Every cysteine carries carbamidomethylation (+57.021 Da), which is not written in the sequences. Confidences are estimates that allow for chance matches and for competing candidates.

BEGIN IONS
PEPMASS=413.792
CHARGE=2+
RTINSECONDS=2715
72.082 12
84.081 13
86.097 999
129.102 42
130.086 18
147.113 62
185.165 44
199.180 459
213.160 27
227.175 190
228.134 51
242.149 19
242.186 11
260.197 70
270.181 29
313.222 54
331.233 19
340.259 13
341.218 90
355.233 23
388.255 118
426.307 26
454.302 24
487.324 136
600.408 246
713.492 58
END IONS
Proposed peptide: LLIVGALK
Certainty: firm, 99%
Modified residues: none | Protein match: Soluble lytic murein transglycosylase SdpA (sdpA, A0A0H3C7P1) | Residues: 309-316 | Measured neutral mass: 825.569 Da
Fragment matches: 147.113: y(1), 260.197: y(2), 331.233: y(3), 388.255: y(4), 487.324: y(5), 600.408: y(6), 713.492: y(7), 227.175: b(2), 340.259: b(3), 129.102: y(1)-H2O, 130.086: y(1)-NH3, 242.186: y(2)-H2O, 313.222: y(3)-H2O, 199.180: a(2), 185.165: int(IV-CO), 213.160: int(IV), 228.134: int(VGA), 242.149: int(GAL), 270.181: int(IVG), 341.218: int(IVGA), 72.082: imm(V), 84.081: imm(K-NH3), 86.097: imm(L/I)

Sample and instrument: The sample was sourced from Caulobacter vibrioides. Sample conditions: strain: NA1000 derivative; material: cells; extract: anti-FLAG co-immunoprecipitation after formaldehyde crosslinking. Digest: trypsin. Recorded with HCD fragmentation (instrument: Q Exactive Plus).